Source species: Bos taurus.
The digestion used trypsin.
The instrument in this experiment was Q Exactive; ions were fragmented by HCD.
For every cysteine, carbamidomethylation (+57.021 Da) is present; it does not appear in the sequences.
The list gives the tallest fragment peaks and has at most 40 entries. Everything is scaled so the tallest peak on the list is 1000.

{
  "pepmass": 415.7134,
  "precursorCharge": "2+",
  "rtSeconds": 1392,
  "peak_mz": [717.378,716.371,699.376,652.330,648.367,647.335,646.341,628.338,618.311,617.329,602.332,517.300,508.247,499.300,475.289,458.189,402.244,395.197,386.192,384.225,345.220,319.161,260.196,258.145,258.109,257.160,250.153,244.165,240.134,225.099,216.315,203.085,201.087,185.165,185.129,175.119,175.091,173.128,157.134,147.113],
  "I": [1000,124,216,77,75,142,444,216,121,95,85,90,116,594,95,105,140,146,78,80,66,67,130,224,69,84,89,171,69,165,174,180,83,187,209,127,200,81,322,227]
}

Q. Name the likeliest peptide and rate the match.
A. MAEPGAVR
How sure: 0.99

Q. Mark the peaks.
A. a2 (175.091); y1 (175.119); b2 (203.085); y5²⁺ (250.153); y2-NH3 (257.160); y3 (345.220); y4 (402.244); y5 (499.300); y6 (628.338); y7 (699.376)